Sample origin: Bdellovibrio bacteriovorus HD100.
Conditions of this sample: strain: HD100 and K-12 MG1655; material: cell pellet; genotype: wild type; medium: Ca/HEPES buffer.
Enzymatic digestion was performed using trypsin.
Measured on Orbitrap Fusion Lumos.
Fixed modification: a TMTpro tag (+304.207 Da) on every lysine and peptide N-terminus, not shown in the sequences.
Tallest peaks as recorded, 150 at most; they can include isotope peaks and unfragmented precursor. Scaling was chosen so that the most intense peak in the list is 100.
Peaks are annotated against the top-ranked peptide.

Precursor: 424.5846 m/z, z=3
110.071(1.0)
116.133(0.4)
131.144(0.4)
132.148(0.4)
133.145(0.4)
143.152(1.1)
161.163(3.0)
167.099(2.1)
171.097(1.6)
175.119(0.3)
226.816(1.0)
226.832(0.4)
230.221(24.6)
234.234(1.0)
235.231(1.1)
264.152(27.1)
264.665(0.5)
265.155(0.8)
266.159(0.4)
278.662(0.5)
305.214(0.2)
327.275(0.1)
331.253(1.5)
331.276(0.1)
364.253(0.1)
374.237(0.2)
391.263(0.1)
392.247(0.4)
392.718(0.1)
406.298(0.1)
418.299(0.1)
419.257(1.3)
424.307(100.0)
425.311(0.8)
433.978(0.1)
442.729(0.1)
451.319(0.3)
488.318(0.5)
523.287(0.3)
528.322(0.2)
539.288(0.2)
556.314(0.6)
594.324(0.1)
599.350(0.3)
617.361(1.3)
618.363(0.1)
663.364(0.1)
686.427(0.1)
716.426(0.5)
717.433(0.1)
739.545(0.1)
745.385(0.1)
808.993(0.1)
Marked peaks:
y1	175.119
y4	488.318
y5	617.361
y6	716.426
b1	419.257
b2	556.314
b2++	278.662
b4++	392.718
y5-H2O	599.350
b2-NH3	539.288
a1	391.263
a2	528.322
immonium H	110.071
cleaved tag	305.214
reporter ion	131.144
reporter ion	132.148
reporter ion	133.145
y5 isotope	618.363
y6 isotope	717.433
Proposed sequence: NHVESLLR (prob. 90%)
PTMs: only the fixed ones
Backbone bonds with an ion: 5 of 7
Protein: ABC transporter substrate binding protein (Bd3413, Q6MHX1)
Location: 255-262
Protein's organism: Bdellovibrio bacteriovorus
Neutral mass: 1270.732 Da